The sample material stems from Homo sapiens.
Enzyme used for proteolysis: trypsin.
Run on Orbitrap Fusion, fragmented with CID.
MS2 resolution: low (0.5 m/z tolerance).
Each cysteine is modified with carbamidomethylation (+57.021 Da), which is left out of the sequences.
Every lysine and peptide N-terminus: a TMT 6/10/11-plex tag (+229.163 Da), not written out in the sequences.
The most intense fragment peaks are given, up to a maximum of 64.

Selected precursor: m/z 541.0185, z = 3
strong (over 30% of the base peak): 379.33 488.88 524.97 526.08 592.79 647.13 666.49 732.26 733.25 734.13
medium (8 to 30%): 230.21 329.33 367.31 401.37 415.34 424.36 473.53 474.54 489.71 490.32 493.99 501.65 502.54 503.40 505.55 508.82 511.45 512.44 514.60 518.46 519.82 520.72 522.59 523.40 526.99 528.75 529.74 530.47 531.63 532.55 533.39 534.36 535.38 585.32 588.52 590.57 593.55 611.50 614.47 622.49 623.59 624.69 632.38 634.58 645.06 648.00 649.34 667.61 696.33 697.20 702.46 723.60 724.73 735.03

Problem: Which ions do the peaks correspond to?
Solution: 733.25 (y(2)), 590.57 (y(6)++), 647.13 (y(7)++), 329.33 (b(1)), 623.59 (b(7)++), 424.36 (b(2)-H2O or y(3)++)

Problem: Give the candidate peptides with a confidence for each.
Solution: VLQGFNKK
Conf.: 95%
Could also be: n/a

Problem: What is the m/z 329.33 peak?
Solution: At m/z 329.33: b(1), corresponding to the first residue (V), charge 1+.

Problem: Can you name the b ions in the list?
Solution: b1 and b7.